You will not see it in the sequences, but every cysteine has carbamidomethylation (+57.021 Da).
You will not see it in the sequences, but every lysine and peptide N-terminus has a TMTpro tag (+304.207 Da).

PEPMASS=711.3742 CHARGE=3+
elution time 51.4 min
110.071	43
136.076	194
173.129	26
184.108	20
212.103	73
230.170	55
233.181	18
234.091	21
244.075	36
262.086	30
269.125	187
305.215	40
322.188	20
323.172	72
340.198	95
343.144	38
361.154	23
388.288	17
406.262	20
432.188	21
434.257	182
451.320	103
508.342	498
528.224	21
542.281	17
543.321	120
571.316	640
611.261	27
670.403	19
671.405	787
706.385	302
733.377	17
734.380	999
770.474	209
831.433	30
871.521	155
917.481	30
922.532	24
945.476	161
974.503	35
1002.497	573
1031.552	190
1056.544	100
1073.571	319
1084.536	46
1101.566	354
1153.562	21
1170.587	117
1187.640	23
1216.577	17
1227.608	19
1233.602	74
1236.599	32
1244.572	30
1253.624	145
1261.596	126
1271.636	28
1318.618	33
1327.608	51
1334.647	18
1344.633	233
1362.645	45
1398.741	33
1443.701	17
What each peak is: y1 +K 451.32; y2 +G 508.34; y3 +Y 671.41; y4 +V 770.47; y5 +T 871.52; y6 +C 1031.55; y8 +GV 1187.64; y10 +PN 1398.74; b1 +E 434.26; b2 +H 571.32; b3 +Y 734.38; b4 +P 831.43; b5 +N 945.48; b6 +G 1002.50; b7 +V 1101.57; b8 +C 1261.60; b9 +T 1362.65; b7-NH3 1084.54; b7-H2O++ 542.28; b8-NH3 1244.57; b9-H2O 1344.63; b10-H2O 1443.70; a1 406.26; a2 543.32; a3 706.39; a5 917.48; a6 974.50; a7 1073.57; a8 1233.60; a9 1334.65; internal PN-CO 184.11; internal PN 212.10; internal CT-CO 234.09; internal CT-H2O 244.08; internal CT 262.09; internal PNG 269.13; internal VCT-H2O 343.14; internal VCT 361.15; internal YPNG 432.19; internal PNGVC 528.22; imm. H 110.07; imm. Y 136.08; whole tag 305.22
Peptide candidates: {"EHYPNGVCTVYGK": "99%"}
PTMs: only the fixed ones
Elemental formula: C83[13C]14H148N20[15N]4O27S
Backbone bonds with an ion: 12 of 12
Protein match: F-actin-capping protein subunit alpha-2 (Capza2, Q3T1K5)
Location: 134-146
Residues the ladder does not order: none

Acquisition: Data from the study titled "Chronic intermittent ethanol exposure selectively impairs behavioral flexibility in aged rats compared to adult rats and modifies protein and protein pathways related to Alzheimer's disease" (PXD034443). Sample species: Rattus norvegicus. Recorded for this sample: material: hippocampus; time: young adult (8 weeks old at start); tmt mix: ethanol gavage and water gavage rats; fraction: 2. The peptides come from proteins digested with trypsin. Data acquired on Q Exactive HF.